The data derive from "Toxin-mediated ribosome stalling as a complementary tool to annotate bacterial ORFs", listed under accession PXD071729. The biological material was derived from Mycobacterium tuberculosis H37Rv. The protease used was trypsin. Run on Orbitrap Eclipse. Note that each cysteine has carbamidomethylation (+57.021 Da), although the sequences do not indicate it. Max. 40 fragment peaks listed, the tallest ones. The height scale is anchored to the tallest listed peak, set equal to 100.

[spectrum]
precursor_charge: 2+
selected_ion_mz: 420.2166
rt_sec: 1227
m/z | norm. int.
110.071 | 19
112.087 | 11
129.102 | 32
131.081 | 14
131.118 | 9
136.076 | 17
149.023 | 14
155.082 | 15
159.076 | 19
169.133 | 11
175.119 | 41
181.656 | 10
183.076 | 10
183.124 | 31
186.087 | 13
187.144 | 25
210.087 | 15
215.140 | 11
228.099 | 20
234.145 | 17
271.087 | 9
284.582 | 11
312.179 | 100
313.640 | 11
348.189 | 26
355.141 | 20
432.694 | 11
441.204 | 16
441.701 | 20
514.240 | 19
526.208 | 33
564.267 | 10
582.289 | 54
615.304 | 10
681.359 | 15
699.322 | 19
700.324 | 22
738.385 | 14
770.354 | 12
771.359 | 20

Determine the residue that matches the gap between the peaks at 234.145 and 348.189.
Between the peaks lies a gap of 114.044, matching asparagine (N), for which the residue mass is 114.043.

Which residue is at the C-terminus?
K (lysine).

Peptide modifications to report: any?
No, there is none to report.

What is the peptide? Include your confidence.
TGVYANSK [99%]

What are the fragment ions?
y1-H2O (129.102), a2 (131.081), immonium Y (136.076), b2 (159.076), y2 (234.145), y3 (348.189), y5 (582.289), y6 (681.359), y7 (738.385)

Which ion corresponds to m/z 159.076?
Ion b2 is the peak at m/z 159.076: the first 2 residues (TG), charge 1+.